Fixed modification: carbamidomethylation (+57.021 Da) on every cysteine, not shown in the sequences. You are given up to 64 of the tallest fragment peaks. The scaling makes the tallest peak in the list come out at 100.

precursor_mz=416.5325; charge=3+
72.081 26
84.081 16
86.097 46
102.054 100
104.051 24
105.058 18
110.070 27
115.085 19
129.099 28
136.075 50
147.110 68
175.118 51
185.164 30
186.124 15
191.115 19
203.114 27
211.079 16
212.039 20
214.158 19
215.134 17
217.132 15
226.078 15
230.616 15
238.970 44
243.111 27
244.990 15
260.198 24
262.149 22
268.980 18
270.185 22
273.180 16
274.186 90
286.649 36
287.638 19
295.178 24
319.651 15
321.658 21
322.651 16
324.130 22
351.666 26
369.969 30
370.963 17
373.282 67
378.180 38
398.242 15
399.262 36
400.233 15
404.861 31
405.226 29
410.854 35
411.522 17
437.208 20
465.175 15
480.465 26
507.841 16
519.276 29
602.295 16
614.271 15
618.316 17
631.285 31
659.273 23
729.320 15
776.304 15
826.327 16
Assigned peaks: 72.081: V immonium; 86.097: L/I immonium; 102.054: E immonium; 104.051: M immonium; 110.070: H immonium; 136.075: Y immonium; 175.118: y1+; 203.114: y3++; 274.186: y2+; 324.130: b3+; 405.226: y3+; 410.854: precursor-NH3+++; 437.208: b4+; 519.276: y4+; 631.285: y5-NH3+; 729.320: b6+; 826.327: b7-NH3+
Best hit: GQ(+0.98)HLYENMVR
Confidence: very likely
Other candidates: nothing close
Modifications: deamidation on Q2 | Formula: C53H82N16O17S | Protein: Sialate O-acetylesterase domain-containing protein (L484_027473, W9S657) | Neutral mass: 1246.576 Da | Order taken from the database: G1-H3, Y5-E6

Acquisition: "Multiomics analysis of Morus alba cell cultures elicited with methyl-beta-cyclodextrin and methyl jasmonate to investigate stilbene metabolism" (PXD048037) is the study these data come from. The sample was sourced from Morus alba. The sample: material: suspension culture cells; extract: total protein, phenol extraction, tryptic digest; time: 72 h. Protein digestion was performed with trypsin. MS instrument: 6550 iFunnel Q-TOF LC/MS | fragmentation: CID.